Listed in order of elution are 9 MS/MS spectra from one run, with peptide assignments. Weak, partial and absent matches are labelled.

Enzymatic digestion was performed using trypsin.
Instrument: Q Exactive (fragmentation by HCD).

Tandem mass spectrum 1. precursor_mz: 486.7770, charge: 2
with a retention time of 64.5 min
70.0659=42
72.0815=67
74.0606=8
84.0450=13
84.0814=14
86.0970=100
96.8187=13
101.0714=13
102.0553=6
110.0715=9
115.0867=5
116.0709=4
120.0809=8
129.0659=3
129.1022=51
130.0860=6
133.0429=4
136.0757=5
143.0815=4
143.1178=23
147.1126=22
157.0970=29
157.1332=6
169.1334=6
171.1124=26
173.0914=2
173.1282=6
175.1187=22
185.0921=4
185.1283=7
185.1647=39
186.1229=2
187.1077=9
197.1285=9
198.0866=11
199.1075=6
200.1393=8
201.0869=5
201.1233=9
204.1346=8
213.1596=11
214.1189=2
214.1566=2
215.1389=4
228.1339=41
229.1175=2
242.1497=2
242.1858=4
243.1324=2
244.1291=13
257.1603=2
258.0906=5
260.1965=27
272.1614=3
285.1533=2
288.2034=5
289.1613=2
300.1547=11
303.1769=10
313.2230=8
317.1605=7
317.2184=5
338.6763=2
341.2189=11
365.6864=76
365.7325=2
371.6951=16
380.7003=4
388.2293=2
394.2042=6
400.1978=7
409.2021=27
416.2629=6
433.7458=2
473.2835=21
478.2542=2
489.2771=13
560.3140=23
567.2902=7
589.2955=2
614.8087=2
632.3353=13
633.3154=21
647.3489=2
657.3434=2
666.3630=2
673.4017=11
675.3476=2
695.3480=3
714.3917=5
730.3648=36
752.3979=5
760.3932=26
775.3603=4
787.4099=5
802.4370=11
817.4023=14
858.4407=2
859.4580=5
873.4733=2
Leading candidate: VAELATVNR (prob. 0.95)
PTMs: none
Peak annotations: 175.1187 y1+ +R; 289.1613 y2+ +N; 388.2293 y3+ +V; 489.2771 y4+ +T; 560.3140 y5+ +A; 673.4017 y6+ +L; 802.4370 y7+ +E; 873.4733 y8+ +A; 171.1124 b2+ +VA; 300.1547 b3+ +E; 143.1178 a2+; 272.1614 a3+; 72.0815 imm V; 74.0606 imm T; 84.0450 imm E-H2O; 86.0970 imm L/I; 102.0553 imm E

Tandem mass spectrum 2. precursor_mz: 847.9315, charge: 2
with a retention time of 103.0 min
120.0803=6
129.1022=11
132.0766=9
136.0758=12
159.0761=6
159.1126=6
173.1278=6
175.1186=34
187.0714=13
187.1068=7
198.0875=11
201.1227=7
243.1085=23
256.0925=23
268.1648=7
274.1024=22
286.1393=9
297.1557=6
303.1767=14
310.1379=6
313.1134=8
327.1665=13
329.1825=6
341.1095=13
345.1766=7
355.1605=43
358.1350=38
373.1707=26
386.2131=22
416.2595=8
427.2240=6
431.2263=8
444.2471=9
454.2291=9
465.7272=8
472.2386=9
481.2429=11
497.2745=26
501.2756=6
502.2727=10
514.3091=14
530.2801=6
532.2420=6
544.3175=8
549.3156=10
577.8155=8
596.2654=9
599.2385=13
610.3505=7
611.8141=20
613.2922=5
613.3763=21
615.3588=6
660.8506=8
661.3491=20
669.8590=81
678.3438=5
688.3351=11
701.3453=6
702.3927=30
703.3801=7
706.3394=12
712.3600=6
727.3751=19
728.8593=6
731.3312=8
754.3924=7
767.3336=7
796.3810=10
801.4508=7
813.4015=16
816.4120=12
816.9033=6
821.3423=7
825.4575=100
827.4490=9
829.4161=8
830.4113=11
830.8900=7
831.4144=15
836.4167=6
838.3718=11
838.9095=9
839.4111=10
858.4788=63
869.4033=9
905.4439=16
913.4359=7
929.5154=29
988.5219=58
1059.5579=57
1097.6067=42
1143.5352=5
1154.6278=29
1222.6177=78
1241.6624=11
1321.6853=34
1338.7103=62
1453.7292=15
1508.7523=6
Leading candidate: GESVVYAYPDVKPNR isolated at M+1 (prob. 0.99)
PTMs: none
Peak annotations: 175.1186 y1+ +R; 386.2131 y3+ +PN; 514.3091 y4+ +K; 613.3763 y5+ +V; 825.4575 y7+ +PD; 988.5219 y8+ +Y; 1059.5579 y9+ +A; 530.2801 y9++; 1222.6177 y10+ +Y; 611.8141 y10++; 1321.6853 y11+ +V; 661.3491 y11++; 754.3924 y13++ +SV; 187.0714 b2+ +GE; 274.1024 b3+ +S; 373.1707 b4+ +V; 472.2386 b5+ +V; 706.3394 b7+ +YA; 869.4033 b8+ +Y; 256.0925 b3-H2O+; 355.1605 b4-H2O+; 454.2291 b5-H2O+; 688.3351 b7-H2O+; 159.0761 a2+; 345.1766 a4+; 444.2471 a5+; 678.3438 a7+; 838.9095 precursor-NH3++; 159.1126 internal SV-CO; 187.1068 internal SV; 136.0758 imm Y; 839.4111 precursor-NH3++ M+1

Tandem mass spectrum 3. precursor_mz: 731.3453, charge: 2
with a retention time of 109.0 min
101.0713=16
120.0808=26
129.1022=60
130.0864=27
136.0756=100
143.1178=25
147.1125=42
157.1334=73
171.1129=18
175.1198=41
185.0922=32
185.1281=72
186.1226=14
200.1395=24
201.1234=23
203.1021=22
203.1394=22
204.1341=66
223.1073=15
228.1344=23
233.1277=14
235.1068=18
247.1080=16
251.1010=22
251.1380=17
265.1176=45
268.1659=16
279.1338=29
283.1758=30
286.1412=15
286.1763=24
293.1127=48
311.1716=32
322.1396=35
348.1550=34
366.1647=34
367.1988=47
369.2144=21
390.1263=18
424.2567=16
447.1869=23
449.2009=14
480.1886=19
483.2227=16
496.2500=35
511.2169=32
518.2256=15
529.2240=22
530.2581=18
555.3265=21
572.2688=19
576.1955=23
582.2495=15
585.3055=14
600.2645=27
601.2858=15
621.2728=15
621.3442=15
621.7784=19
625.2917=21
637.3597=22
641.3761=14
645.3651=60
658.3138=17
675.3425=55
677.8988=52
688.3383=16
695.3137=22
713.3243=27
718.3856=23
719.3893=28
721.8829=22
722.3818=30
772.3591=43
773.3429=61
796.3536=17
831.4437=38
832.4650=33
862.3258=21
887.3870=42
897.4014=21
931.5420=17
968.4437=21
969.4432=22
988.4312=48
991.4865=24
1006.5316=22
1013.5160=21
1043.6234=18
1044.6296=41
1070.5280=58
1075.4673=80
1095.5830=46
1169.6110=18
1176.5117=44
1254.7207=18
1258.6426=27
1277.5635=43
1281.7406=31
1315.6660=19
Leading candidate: ALTTSTDFEGTYR (prob. 0.99)
PTMs: none
Peak annotations: 175.1198 y1+ +R; 496.2500 y4+ +GTY; 625.2917 y5+ +E; 772.3591 y6+ +F; 887.3870 y7+ +D; 988.4312 y8+ +T; 1075.4673 y9+ +S; 1176.5117 y10+ +T; 1277.5635 y11+ +T; 185.1281 b2+ +AL; 286.1763 b3+ +T; 268.1659 b3-H2O+; 369.2144 b4-H2O+; 157.1334 a2+; 322.1396 internal GTY; 120.0808 imm F; 136.0756 imm Y

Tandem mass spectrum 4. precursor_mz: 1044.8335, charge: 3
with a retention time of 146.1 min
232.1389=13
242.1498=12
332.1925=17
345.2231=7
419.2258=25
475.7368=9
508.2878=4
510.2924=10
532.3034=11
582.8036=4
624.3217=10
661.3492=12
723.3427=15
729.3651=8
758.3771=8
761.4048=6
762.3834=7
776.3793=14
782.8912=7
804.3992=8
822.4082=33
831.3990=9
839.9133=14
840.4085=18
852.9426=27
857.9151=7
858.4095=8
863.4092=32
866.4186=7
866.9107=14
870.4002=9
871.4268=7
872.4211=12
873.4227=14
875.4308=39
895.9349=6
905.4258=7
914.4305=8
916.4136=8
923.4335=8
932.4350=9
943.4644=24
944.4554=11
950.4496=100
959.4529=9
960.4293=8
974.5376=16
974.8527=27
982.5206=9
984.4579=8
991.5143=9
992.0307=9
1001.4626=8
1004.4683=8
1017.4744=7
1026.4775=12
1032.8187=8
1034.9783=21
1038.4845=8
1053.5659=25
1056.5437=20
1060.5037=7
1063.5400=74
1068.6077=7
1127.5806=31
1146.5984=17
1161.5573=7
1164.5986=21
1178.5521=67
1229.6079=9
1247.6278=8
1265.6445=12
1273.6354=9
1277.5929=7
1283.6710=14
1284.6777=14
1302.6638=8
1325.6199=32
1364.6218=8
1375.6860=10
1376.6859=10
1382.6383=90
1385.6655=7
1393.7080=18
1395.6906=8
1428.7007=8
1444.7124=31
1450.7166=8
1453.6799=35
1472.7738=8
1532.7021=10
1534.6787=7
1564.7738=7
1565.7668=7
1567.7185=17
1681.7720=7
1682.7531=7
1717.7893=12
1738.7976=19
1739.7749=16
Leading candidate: LQQDHTVQLTTQGNNAGFDLSSDELSGQK isolated at M+1 (prob. 0.99)
PTMs: none
Peak annotations: 332.1925 y3+ +GQK; 419.2258 y4+ +S; 532.3034 y5+ +L; 661.3492 y6+ +E; 776.3793 y7+ +D; 863.4092 y8+ +S; 950.4496 y9+ +S; 1178.5521 y11+ +DL; 1325.6199 y12+ +F; 1382.6383 y13+ +G; 1453.6799 y14+ +A; 1567.7185 y15+ +N; 1681.7720 y16+ +N; 1738.7976 y17+ +G; 984.4579 y19++ +TQ; 242.1498 b2+ +LQ; 723.3427 b6+; 822.4082 b7+ +V; 475.7368 b8++ +Q; 1063.5400 b9+ +L; 1164.5986 b10+ +T; 582.8036 b10++; 1265.6445 b11+ +T; 1393.7080 b12+ +Q; 1450.7166 b13+ +G; 1564.7738 b14+ +N; 782.8912 b14++; 839.9133 b15++ +N; 875.4308 b16++ +A; 1034.9783 b19++ +GFD; 758.3771 y7-H2O+; 932.4350 y9-H2O+; 1364.6218 y13-H2O+; 804.3992 b7-H2O+; 1146.5984 b10-H2O+; 1247.6278 b11-H2O+; 624.3217 b11-H2O++; 1375.6860 b12-H2O+; 1376.6859 b12-NH3+; 831.3990 b15-NH3++; 866.4186 b16-H2O++; 866.9107 b16-NH3++; 1026.4775 b19-NH3++; 1038.4845 precursor-H2O+++; 840.4085 b15++ M+1; 1565.7668 b14+ M+1

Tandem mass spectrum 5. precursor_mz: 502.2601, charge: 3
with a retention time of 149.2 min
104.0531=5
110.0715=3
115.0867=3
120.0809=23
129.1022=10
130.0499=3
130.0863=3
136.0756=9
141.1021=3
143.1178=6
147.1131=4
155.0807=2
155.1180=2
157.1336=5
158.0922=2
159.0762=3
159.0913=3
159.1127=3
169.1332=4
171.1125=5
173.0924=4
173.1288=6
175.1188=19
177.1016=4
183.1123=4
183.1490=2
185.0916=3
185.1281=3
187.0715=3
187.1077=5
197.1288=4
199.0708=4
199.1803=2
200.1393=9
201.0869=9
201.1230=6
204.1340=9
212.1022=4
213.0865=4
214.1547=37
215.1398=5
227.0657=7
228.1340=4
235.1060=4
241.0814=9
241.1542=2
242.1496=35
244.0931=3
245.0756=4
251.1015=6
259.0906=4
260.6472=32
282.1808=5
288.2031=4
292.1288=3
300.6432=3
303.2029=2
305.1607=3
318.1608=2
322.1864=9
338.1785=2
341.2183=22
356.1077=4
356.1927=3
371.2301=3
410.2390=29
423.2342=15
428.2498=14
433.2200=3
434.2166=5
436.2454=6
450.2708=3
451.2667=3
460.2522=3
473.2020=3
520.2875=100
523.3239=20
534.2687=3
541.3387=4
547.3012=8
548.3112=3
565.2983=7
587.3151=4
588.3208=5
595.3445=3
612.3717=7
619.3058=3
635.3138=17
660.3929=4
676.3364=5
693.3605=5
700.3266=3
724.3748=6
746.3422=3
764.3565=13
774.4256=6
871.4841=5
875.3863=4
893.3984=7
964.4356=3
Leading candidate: (cam)-ALVSLAEEDPTFR (prob. 0.70)
Peak annotations: 175.1188 y1+ +R; 322.1864 y2+ +F; 423.2342 y3+ +T; 520.2875 y4+ +P; 260.6472 y4++; 635.3138 y5+ +D; 318.1608 y5++; 764.3565 y6+ +E; 893.3984 y7+ +E; 964.4356 y8+ +A; 242.1496 b2+ +(cam)-AL; 341.2183 b3+ +V; 428.2498 b4+ +S; 541.3387 b5+ +L; 612.3717 b6+ +A; 158.0922 y1-NH3+; 305.1607 y2-NH3+; 746.3422 y6-H2O+; 875.3863 y7-H2O+; 410.2390 b4-H2O+; 523.3239 b5-H2O+; 214.1547 a2+; 157.1336 internal LA-CO; 159.1127 internal VS-CO; 173.0924 internal AE-CO; 173.1288 internal SL-CO; 183.1123 internal SL-H2O; 185.0916 internal DP-CO; 185.1281 internal LA; 187.1077 internal VS; 201.0869 internal AE; 201.1230 internal SL; 213.0865 internal DP; 227.0657 internal ED-H2O; 241.0814 internal EE-H2O; 245.0756 internal ED; 259.0906 internal EE; 371.2301 internal VSLA; 120.0809 imm F

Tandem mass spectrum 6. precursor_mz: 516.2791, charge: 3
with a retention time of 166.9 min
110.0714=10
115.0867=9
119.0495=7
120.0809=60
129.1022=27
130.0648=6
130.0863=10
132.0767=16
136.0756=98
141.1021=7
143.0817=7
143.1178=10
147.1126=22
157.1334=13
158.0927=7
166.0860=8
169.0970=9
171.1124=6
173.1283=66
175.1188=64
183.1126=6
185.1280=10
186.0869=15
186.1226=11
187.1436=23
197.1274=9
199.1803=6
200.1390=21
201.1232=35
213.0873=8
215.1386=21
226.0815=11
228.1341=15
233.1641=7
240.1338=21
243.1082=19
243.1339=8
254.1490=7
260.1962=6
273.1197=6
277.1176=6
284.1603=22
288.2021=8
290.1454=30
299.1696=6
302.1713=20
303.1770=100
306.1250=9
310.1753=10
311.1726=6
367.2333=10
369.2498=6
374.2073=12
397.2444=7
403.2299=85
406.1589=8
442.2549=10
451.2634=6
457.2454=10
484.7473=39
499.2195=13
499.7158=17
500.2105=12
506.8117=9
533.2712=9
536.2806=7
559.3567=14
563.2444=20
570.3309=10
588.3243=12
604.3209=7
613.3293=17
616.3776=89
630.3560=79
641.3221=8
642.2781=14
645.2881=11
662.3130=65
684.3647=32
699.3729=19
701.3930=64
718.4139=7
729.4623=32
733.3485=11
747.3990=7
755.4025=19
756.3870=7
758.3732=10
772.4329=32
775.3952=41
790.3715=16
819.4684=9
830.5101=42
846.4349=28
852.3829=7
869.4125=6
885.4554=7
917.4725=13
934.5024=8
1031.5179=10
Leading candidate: AKFE(cam)ELAANLIDR (prob. 0.45) or (cam)-AKFEELAANLIDR (prob. 0.20) or AK(cam)FEELAANLIDR (prob. 0.05)
Localization is not certain.
Peak annotations (best match): 175.1188 y1+ +R; 290.1454 y2+ +D; 403.2299 y3+ +I; 630.3560 y5+ +NL; 701.3930 y6+ +A; 772.4329 y7+ +A; 200.1390 b2+ +AK; 533.2712 b4+ +FE(cam); 662.3130 b5+ +E; 775.3952 b6+ +L; 846.4349 b7+ +A; 917.4725 b8+ +A; 1031.5179 b9+ +N; 158.0927 y1-NH3+; 273.1197 y2-NH3+; 613.3293 y5-NH3+; 684.3647 y6-NH3+; 755.4025 y7-NH3+; 183.1126 b2-NH3+; 645.2881 b5-NH3+; 758.3732 b6-NH3+; 747.3990 a6+; 299.1696 internal ANL; 120.0809 imm F

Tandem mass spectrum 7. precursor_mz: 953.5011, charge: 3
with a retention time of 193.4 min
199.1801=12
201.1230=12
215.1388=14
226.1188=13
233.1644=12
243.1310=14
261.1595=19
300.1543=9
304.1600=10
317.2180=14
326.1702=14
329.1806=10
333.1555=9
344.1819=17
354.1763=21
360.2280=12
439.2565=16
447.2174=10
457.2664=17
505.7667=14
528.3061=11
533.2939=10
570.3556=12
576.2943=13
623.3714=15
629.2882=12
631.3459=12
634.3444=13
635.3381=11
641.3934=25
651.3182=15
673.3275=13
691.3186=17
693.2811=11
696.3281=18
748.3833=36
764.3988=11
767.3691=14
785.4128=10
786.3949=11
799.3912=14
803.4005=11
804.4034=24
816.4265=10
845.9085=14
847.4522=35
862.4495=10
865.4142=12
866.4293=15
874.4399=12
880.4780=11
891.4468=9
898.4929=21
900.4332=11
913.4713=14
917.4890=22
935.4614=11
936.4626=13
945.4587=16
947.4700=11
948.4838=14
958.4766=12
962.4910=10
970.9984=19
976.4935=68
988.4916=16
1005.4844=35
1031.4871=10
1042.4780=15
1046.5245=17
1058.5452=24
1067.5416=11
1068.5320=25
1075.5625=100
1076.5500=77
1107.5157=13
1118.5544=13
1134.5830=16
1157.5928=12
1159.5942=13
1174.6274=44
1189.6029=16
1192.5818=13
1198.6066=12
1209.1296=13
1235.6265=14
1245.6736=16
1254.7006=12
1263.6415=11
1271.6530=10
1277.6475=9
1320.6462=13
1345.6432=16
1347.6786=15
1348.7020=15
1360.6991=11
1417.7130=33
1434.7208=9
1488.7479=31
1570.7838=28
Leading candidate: LETLLASSTPQQVAGDAVVEVNTTDGIK isolated at M+2 (prob. 0.99)
PTMs: none
Peak annotations: 317.2180 y3+ +GIK; 533.2939 y5+ +TD; 634.3444 y6+ +T; 748.3833 y7+ +N; 847.4522 y8+ +V; 976.4935 y9+ +E; 1075.5625 y10+ +V; 1174.6274 y11+ +V; 1245.6736 y12+ +A; 1360.6991 y13+ +D; 1417.7130 y14+ +G; 1488.7479 y15+ +A; 970.9984 y19++; 243.1310 b2+ +LE; 344.1819 b3+ +T; 457.2664 b4+ +L; 570.3556 b5+ +L; 641.3934 b6+ +A; 958.4766 y9-H2O+; 1058.5452 y10-NH3+; 1157.5928 y11-NH3+; 1570.7838 y16-NH3+; 785.4128 y16-H2O++; 913.4713 y18-H2O++; 962.4910 y19-NH3++; 326.1702 b3-H2O+; 439.2565 b4-H2O+; 623.3714 b6-H2O+; 898.4929 b9-H2O+; 215.1388 a2+; 226.1188 internal PQ; 354.1763 internal PQQ

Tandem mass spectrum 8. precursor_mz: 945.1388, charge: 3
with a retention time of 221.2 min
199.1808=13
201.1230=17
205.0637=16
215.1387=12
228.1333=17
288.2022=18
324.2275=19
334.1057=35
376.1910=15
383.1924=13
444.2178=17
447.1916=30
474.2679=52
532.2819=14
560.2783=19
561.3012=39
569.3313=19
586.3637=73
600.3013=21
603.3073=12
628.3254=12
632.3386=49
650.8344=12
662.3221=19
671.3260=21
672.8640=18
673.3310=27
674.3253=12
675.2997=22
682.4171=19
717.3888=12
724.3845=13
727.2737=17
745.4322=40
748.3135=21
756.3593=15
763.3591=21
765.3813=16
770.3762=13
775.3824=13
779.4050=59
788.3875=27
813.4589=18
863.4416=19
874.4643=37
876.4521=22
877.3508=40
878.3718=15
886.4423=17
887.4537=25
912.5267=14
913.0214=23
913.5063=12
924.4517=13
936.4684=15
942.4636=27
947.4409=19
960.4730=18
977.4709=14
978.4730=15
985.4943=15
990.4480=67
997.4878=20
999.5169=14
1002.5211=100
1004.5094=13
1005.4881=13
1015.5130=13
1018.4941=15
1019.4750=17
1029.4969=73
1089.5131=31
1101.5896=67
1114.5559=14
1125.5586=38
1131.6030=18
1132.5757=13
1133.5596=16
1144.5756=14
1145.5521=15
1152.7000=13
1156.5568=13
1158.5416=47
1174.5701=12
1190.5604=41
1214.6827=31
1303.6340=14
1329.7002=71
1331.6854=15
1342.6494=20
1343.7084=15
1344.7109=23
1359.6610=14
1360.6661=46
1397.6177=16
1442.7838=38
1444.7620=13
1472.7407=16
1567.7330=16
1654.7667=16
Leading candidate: MRP(ox)GDVLTIDGTSIGLTVLEDDAASGGR isolated at M+1 (prob. 0.50) or M(ox)RPGDVLTIDGTSIGLTVLEDDAASGGR isolated at M+1 (prob. 0.40)
Localization is not certain.
Peak annotations (best match): 376.1910 y4+; 748.3135 y8+; 877.3508 y9+ +E; 990.4480 y10+ +L; 1089.5131 y11+ +V; 1190.5604 y12+ +T; 1303.6340 y13+ +L; 1360.6661 y14+ +G; 886.4423 b8+; 999.5169 b9+ +I; 1114.5559 b10+ +D; 1359.6610 b13+ +GTS; 1472.7407 b14+ +I; 765.3813 b15++ +G; 1015.5130 y21-H2O++; 383.1924 b3-H2O+; 1342.6494 b13-NH3+; 671.3260 b13-H2O++; 863.4416 b17-H2O++; 887.4537 b8+ M+1

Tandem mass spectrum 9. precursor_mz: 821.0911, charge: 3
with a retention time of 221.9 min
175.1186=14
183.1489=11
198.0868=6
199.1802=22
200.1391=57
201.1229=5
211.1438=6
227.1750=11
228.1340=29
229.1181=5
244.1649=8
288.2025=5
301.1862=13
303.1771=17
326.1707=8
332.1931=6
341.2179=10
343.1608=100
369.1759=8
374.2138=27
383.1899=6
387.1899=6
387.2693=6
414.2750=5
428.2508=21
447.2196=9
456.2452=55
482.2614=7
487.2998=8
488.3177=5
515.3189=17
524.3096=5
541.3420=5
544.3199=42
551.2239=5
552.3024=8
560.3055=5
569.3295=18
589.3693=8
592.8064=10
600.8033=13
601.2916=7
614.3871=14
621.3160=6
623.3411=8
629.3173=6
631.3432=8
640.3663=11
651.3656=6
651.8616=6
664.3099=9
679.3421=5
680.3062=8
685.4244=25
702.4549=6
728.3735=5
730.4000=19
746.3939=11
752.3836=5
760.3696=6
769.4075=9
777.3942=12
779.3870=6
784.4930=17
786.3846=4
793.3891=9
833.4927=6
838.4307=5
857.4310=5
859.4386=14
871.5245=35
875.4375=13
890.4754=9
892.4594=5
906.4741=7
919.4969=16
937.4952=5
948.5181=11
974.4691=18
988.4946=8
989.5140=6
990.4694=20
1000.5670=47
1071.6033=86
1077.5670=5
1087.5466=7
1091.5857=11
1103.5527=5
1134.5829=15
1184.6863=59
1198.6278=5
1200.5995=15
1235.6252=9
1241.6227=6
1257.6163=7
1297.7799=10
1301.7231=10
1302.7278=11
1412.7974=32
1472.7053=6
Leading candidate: LINYC(cam)LIVGGTGPLDEW(ox)GIAGAR (prob. 0.50) or LINYC(cam)LIVGGTGP(ox)LDEWGIAGAR (prob. 0.25)
Localization is not certain.
Peak annotations (best match): 175.1186 y1+ +R; 303.1771 y3+ +GA; 374.2138 y4+ +A; 487.2998 y5+ +I; 544.3199 y6+ +G; 746.3939 y7+ +W(ox); 875.4375 y8+ +E; 990.4694 y9+ +D; 1103.5527 y10+ +L; 1200.5995 y11+ +P; 600.8033 y11++; 1257.6163 y12+ +G; 629.3173 y12++; 1472.7053 y15+ +GGT; 786.3846 y16++ +V; 227.1750 b2+ +LI; 341.2179 b3+ +N; 664.3099 b5+ +YC(cam); 777.3942 b6+ +L; 890.4754 b7+ +I; 857.4310 y8-H2O+; 760.3696 b6-NH3+; 199.1802 a2+; 326.1707 internal PLD; 383.1899 internal GPLD; 551.2239 internal INYC(cam)